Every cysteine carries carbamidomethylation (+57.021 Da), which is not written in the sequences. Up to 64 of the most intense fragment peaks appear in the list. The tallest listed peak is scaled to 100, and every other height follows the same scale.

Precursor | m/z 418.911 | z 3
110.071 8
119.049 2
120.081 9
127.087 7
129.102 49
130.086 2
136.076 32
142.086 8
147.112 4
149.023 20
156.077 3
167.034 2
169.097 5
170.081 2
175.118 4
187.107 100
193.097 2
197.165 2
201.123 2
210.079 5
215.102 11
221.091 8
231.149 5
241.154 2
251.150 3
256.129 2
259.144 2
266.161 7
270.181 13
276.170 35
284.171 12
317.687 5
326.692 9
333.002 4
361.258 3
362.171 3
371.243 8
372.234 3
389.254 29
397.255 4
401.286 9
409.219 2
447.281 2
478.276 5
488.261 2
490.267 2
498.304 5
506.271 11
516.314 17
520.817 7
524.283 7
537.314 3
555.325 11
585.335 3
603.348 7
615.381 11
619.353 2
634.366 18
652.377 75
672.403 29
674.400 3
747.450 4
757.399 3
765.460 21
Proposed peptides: {"DVFKIPGTLHK": "99%"}
Chemical formula: C59H95N15O15
Calculated monoisotopic mass: 1253.7132 Da
Intensity explained: 67%
Cleavages seen: 9 of 10
From protein: DEP domain-containing protein 7 (DEPDC7, Q96QD5)
Residues: 418-428
Organism: Homo sapiens
Neutral mass: 1253.711 Da
Residues the ladder does not order: D1-V2
Labelled peaks: {"y1": 147.112, "y2": 284.171, "y3": 397.255, "y4": 498.304, "y5": 555.325, "y6": 652.377, "y6++": 326.692, "y7": 765.460, "y8++": 447.281, "y9++": 520.817, "b2": 215.102, "b3": 362.171, "b4": 490.267, "b5": 603.348, "y1-H2O": 129.102, "y1-NH3": 130.086, "y2-H2O": 266.161, "y5-H2O": 537.314, "y6-H2O": 634.366, "y6-H2O++": 317.687, "y7-H2O": 747.450, "b5-H2O": 585.335, "a2": 187.107, "int LH": 251.150, "int PGT": 256.129, "int FK": 276.170, "int FKI": 389.254, "int GTLH": 409.219, "int PGTLH": 506.271, "imm. H": 110.071, "imm. F": 120.081}

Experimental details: Sample from Homo sapiens. Digestion enzyme: trypsin. Method used for fragmentation: HCD.